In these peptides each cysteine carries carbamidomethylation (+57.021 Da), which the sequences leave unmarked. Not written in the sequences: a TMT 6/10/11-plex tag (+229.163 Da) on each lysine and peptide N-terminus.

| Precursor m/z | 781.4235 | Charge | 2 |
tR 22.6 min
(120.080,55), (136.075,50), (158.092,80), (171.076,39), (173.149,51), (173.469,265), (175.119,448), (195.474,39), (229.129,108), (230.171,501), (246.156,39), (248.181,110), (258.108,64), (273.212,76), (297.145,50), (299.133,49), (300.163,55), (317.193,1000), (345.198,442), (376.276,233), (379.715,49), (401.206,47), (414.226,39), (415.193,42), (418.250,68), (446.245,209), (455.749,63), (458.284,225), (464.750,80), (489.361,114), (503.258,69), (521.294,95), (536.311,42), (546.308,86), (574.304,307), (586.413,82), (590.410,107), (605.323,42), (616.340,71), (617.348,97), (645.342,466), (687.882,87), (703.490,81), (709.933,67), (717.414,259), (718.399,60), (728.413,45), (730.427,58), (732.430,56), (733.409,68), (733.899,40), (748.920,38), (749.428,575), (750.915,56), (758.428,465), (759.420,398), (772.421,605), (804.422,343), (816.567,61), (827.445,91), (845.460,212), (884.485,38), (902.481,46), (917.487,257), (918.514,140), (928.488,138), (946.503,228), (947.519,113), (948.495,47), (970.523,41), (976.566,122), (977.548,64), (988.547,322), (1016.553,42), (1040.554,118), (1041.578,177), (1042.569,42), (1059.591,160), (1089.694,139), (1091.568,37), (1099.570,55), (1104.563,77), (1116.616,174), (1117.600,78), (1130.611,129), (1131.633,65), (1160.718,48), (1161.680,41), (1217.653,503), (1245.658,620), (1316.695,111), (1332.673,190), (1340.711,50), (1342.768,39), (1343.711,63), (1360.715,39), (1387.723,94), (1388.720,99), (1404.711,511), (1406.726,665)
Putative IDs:
1. DTQALSTLAN(deam)AAR | 99%
Chemical formula: C62[13C]4H113N18[15N]O24; Calculated monoisotopic mass: 1560.8310 Da; Precursor error: +0.9 ppm; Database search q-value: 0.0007; Observed mass: 1560.832 Da
Peak labels: 175.119 is y1, 246.156 is y2, 317.193 is y3, 503.258 is y5, 616.340 is y6, 804.422 is y8, 988.547 is y10, 1116.616 is y11, 1217.653 is y12, 345.198 is b1, 446.245 is b2, 574.304 is b3, 645.342 is b4, 758.428 is b5, 845.460 is b6, 946.503 is b7, 1059.591 is b8, 1130.611 is b9, 1245.658 is b10, 1316.695 is b11, 1387.723 is b12, 158.092 is y1-NH3, 229.129 is y2-NH3, 300.163 is y3-NH3, 415.193 is y4-NH3, 970.523 is y10-H2O, 1099.570 is y11-NH3, 827.445 is b6-H2O, 928.488 is b7-H2O, 1041.578 is b8-H2O, 1042.569 is b8-NH3, 418.250 is a2, 546.308 is a3, 617.348 is a4, 730.427 is a5, 918.514 is a7, 772.421 is p-H2O++, 258.108 is internal AN(deam)A, 401.206 is internal TLAN(deam), 230.171 is cleaved tag, 1388.720 is b12 isotope

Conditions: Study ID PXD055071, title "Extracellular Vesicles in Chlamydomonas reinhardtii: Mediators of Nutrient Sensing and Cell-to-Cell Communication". Derived from Chlamydomonas reinhardtii. Sample details: material: extracellular vesicles from culture medium. Proteins were subjected to digestion with trypsin. These are HCD spectra acquired on Orbitrap Fusion.